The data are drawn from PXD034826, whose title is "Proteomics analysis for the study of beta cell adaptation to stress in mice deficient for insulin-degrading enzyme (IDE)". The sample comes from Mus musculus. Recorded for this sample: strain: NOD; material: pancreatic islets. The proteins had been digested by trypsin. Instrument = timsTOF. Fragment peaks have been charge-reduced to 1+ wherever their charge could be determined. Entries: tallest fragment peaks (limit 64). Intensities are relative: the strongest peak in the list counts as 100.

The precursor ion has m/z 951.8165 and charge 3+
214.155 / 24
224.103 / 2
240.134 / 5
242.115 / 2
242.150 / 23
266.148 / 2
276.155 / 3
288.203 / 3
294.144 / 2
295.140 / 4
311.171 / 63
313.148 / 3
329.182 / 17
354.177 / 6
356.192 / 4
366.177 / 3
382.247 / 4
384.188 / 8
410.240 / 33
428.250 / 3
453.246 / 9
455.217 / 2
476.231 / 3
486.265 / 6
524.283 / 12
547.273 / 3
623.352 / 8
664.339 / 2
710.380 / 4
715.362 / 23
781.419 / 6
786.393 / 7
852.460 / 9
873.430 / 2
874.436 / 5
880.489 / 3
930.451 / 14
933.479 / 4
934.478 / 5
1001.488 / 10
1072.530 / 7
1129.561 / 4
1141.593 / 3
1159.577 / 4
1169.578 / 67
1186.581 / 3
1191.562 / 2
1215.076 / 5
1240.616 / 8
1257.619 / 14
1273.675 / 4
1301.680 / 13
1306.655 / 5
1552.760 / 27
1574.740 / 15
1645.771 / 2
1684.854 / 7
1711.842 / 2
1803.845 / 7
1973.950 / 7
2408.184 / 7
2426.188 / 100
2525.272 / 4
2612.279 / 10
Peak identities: none made
Assignment: unidentified